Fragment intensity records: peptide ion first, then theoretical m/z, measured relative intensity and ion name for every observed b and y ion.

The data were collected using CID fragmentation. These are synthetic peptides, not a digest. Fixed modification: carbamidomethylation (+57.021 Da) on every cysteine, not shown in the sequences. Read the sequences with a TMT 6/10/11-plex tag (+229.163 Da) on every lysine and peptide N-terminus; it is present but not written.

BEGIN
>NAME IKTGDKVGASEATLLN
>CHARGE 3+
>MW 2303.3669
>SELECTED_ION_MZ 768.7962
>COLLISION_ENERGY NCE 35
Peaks
1086.664:3142 [b15²⁺]
1030.122:10000 [b14²⁺]
981.567:571 [y15²⁺]
974.515:1428 [y10]
973.608:7999 [b5]
923.056:2856 [b12²⁺]
887.538:2286 [b11²⁺]
858.581:571 [b4]
823.016:857 [b10²⁺]
779.500:571 [b9²⁺]
747.388:857 [y7]
743.982:571 [b8²⁺]
723.904:3142 [y12²⁺]
715.471:2856 [b7²⁺]
666.390:571 [y11²⁺]
665.937:857 [b6²⁺]
487.308:3427 [b5²⁺]
343.254:286 [b1]
END

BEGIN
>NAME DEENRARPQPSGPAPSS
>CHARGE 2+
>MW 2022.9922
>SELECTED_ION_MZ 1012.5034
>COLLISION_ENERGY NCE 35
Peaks
1679.810:200 [y16]
1663.835:200 [b13]
1550.767:100 [y15]
1422.729:200 [b10]
1421.724:500 [y14]
1325.676:100 [b9]
1307.682:100 [y13]
1151.580:1000 [y12]
1100.565:600 [b7]
1080.543:300 [y11]
959.982:1600 [b16²⁺]
944.464:200 [b6]
924.442:1300 [y10]
916.466:500 [b15²⁺]
873.426:500 [b5]
867.940:1500 [b14²⁺]
840.408:10000 [y16²⁺]
832.421:600 [b13²⁺]
783.895:500 [b12²⁺]
775.887:1100 [y15²⁺]
755.384:300 [b11²⁺]
717.325:200 [b4]
711.868:1000 [b10²⁺]
711.366:1300 [y14²⁺]
699.331:1300 [y8]
603.282:500 [b3]
474.240:300 [b2]
345.197:500 [b1]
290.135:300 [y3]
END

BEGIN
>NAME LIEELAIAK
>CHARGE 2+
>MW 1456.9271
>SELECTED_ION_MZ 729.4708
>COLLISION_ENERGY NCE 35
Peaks
1115.687:6299 [y8]
1082.666:3601 [b8]
1011.629:6602 [b7]
1002.603:5801 [y7]
898.545:10000 [b6]
873.561:4299 [y6]
827.508:7100 [b5]
744.518:4299 [y5]
714.424:6401 [b4]
631.434:7300 [y4]
585.381:5000 [b3]
560.397:5698 [y3]
558.347:100 [y8²⁺]
456.338:4299 [b2]
447.313:7900 [y2]
376.276:5200 [y1]
343.254:5098 [b1]
316.221:100 [y4²⁺]
END

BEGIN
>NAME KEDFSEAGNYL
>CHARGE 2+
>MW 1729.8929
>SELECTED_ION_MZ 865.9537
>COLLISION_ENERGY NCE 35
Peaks
1436.742:200 [b9]
1322.699:300 [b8]
1265.678:400 [b7]
1194.641:600 [b6]
1065.598:300 [b5]
978.566:400 [b4]
900.410:300 [y8]
831.498:2400 [b3]
800.406:7598 [b10²⁺]
718.875:10000 [b9²⁺]
716.471:400 [b2]
661.853:1500 [b8²⁺]
633.343:1801 [b7²⁺]
597.824:2300 [b6²⁺]
587.428:300 [b1]
533.303:300 [b5²⁺]
END

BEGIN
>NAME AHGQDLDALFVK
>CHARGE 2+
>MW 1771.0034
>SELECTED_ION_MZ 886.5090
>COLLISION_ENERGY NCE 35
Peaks
1471.811:1400 [y11]
1396.742:2300 [b11]
1334.752:2800 [y10]
1297.674:2200 [b10]
1277.730:600 [y9]
1150.605:3301 [b9]
1149.672:1500 [y8]
1037.521:1700 [b8]
1034.645:5698 [y7]
966.484:9302 [b7]
921.561:1801 [y6]
851.457:1200 [b6]
806.534:10000 [y5]
738.373:6899 [b5]
736.409:3701 [y11²⁺]
735.497:1801 [y4]
649.341:200 [b10²⁺]
623.346:1700 [b4]
622.413:3601 [y3]
575.806:600 [b9²⁺]
519.264:1100 [b8²⁺]
495.288:700 [b3]
483.746:800 [b7²⁺]
475.344:2500 [y2]
438.266:1899 [b2]
376.276:3701 [y1]
301.207:1000 [b1]
END

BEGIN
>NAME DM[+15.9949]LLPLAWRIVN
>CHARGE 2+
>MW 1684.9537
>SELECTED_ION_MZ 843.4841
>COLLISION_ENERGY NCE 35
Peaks
1341.771:2000 [y11]
1194.736:1300 [y10]
1185.654:1000 [b8]
1081.652:1700 [y9]
999.575:2400 [b7]
968.568:10000 [y8]
928.538:2000 [b6]
871.515:400 [y7]
815.453:5601 [b5]
777.457:7002 [b11²⁺]
758.431:2000 [y6]
727.923:2000 [b10²⁺]
718.401:9600 [b4]
687.394:2000 [y5]
671.381:4700 [b9²⁺]
605.317:2300 [b3]
541.329:2100 [y9²⁺]
501.314:1000 [y4]
492.233:1000 [b2]
345.213:4600 [y3]
END

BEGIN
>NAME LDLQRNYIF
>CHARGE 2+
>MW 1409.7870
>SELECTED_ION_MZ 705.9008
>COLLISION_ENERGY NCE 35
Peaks
1245.715:100 [b8]
1132.631:400 [b7]
1068.547:1300 [y8]
953.520:5498 [y7]
855.525:300 [b5]
840.436:400 [y6]
712.378:300 [y5]
699.424:600 [b4]
623.361:10000 [b8²⁺]
571.365:700 [b3]
566.819:5400 [b7²⁺]
485.288:1600 [b6²⁺]
458.281:5400 [b2]
428.266:1000 [b5²⁺]
343.254:900 [b1]
279.170:100 [y2]
END